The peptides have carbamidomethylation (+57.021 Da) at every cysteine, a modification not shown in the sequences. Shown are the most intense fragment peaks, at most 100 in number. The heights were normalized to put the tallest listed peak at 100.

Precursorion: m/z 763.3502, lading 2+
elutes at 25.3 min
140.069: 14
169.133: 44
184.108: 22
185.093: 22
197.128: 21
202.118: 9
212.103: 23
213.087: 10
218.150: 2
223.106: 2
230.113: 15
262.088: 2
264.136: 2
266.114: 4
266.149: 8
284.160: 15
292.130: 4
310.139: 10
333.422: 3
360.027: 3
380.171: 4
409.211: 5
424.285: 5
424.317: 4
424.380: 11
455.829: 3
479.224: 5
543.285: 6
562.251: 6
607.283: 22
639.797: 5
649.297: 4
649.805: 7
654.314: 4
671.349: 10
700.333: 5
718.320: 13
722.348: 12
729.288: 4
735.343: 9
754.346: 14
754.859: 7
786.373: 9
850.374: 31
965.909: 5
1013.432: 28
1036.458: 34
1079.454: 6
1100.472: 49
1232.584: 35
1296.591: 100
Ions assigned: 169.13 [internal PV-CO], 197.13 [internal PV], 202.12 [a2], 212.10 [b2-H2O], 213.09 [b2-NH3], 218.15 [y2], 230.11 [b2], 262.09 [internal NM[Oxidation]], 266.15 [internal PVS-H2O], 284.16 [internal PVS], 310.14 [b3-NH3], 409.21 [b4-NH3], 479.22 [y4], 543.29 [y6-CH4SO], 562.25 [internal PVSYD], 607.28 [y6], 639.80 [y12-H2O^2], 671.35 [y7-CH4SO], 718.32 [y7-NH3], 735.34 [y7], 754.35 [prec-H2O^2], 786.37 [y8-CH4SO], 850.37 [y8], 1013.43 [y9], 1100.47 [y10], 1232.58 [y12-CH4SO], 1296.59 [y12]
Assignment: QTPVSYDQGANM[Oxidation]AK (99%)
Mods: oxidation on M12 | Formula: C63H100N18O24S | Theoretical neutral mass: 1524.6879 Da | Precursor mass error: -1.3 ppm | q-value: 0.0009 | Protein match: Rho-related GTP-binding protein RhoE (RND3, P61587) | Protein positions: 154-167 | Organism: Homo sapiens | Stretches of unproven order: Q1-T2, P3-V4, G9-A10, N11-M12, A13-K14

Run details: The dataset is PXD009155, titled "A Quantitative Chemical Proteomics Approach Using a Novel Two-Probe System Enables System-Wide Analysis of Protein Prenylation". The study's record names Homo sapiens and Mus musculus. The proteins underwent trypsin digestion. Instrument | Q Exactive.